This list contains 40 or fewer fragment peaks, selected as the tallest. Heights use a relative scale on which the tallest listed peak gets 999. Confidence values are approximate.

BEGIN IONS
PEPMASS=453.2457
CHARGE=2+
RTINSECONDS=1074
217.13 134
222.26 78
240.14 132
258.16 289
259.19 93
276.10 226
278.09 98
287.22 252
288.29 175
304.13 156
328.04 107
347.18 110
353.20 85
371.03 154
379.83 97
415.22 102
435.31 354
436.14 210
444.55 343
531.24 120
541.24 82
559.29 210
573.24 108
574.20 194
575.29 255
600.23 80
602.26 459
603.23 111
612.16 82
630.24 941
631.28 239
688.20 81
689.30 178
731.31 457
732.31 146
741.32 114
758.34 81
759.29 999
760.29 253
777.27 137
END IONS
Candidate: FRAPSAEK, 0.99
Mods: none; Elemental formula: C40H64N12O12; Bond coverage: 6 of 7; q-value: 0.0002; Species: Bacillus subtilis; Neutral mass: 904.477 Da
Assignments: y5 (531.24), y6 (602.26), y7 (758.34), y7(2+) (379.83), b2 (304.13), b5 (559.29), b6 (630.24), b7 (759.29), b5-H2O (541.24), y2 or a2 (276.10), y3 or a3 (347.18), b7-H2O or y7-NH3 (741.32), p-H2O(2+) (444.55), y6 iso1 (603.23), b6 iso1 (631.28), b7 iso1 (760.29)

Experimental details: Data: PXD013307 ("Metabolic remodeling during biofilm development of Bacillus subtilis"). The sample was obtained from Bacillus subtilis subsp. subtilis NCIB 3610 = ATCC 6051 = DSM 10. Experimental condition: strain: NCIB 3610; material: pellicle biofilm cells; time: 32 h. Digestion protease: trypsin. Fragmentation used: HCD. Fragments were measured at unit resolution, so match them within 0.5 m/z.